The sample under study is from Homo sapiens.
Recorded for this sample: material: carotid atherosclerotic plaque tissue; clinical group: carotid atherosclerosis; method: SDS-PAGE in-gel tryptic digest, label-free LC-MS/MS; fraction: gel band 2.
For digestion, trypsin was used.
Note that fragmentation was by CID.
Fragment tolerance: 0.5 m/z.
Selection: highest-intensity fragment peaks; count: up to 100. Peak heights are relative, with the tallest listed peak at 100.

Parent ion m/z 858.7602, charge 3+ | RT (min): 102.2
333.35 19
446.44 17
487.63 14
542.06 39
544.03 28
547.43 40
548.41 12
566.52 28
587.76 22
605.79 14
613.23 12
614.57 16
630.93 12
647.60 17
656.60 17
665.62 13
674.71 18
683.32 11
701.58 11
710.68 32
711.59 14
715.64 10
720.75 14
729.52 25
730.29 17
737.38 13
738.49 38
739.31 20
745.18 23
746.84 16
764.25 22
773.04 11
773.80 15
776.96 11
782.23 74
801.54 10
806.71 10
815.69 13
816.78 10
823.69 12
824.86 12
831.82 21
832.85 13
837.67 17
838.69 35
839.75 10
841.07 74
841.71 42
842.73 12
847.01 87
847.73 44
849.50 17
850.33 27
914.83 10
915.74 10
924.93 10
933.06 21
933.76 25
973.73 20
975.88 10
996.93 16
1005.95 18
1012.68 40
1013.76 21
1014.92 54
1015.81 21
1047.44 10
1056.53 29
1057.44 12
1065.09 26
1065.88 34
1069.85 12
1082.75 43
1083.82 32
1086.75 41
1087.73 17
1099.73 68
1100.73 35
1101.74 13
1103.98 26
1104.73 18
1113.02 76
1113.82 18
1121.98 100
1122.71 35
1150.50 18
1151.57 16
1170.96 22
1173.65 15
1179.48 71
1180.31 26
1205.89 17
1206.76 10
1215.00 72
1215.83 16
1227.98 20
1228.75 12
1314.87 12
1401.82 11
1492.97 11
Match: GM[Oxidation]TRPLSTLISSSQSC[Propionamide]QYTLDAK 70%; or GMTRP[Oxidation]LSTLISSSQSC[Propionamide]QYTLDAK 15%
Source protein: Apolipoprotein B-100 (APOB, P04114)
Protein positions: 230-252
Matched peaks under the best match: 333.35 = y3, 446.44 = y4, 487.63 = b9(2+), 544.03 = b10(2+), 547.43 = y5, 548.41 = y5+i, 587.76 = b11(2+), 614.57 = y10(2+), 630.93 = b12(2+), 674.71 = b13(2+), 701.58 = y12(2+), 710.68 = y6, 711.59 = y6+i, 738.49 = b14(2+), 745.18 = y13(2+), 782.23 = b15(2+), 801.54 = y14(2+), 838.69 = y7, 839.75 = y7+i, 933.06 = b17(2+), 973.73 = b9, 1012.68 = y8, 1013.76 = y8+i, 1014.92 = b18(2+), 1065.09 = b19(2+), 1086.75 = b10, 1087.73 = b10+i, 1099.73 = y9, 1100.73 = y9+i, 1121.98 = b20(2+), 1179.48 = b21(2+), 1205.89 = b22-H2O(2+), 1215.00 = b22(2+), 1314.87 = y11, 1401.82 = y12